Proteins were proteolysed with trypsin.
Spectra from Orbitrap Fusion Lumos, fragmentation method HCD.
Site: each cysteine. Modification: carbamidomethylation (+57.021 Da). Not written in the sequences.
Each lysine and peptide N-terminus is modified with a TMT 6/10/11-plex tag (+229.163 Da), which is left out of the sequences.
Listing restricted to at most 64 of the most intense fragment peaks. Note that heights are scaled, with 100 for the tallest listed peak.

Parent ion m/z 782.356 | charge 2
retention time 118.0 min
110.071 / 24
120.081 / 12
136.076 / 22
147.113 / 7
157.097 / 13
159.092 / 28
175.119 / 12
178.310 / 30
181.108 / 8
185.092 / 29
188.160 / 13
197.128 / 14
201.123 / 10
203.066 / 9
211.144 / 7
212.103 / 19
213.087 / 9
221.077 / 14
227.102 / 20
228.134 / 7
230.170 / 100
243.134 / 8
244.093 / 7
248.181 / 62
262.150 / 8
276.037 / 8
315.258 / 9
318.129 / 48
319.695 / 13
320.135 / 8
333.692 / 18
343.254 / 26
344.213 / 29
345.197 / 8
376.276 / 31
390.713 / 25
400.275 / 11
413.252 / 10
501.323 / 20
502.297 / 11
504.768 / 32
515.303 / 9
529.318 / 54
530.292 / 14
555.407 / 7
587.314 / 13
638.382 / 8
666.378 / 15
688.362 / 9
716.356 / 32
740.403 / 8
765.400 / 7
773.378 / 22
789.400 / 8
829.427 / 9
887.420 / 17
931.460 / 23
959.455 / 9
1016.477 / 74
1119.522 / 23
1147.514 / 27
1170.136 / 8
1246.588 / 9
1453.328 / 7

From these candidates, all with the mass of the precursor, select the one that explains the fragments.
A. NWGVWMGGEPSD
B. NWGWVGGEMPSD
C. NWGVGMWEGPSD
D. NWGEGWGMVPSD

NWGEGWGMVPSD, choice D.

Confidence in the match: 99%
Assignments:
mz,ion
159.092,imm(W)
203.066,y2-H2O
221.077,y2
230.170,cleaved tag
244.093,internal GEG
318.129,y3
344.213,b1
502.297,a2
530.292,b2
587.314,b3
688.362,a4
716.356,b4
773.378,b5
931.460,a6
959.455,b6
1016.477,b7
1119.522,a8
1147.514,b8
1246.588,b9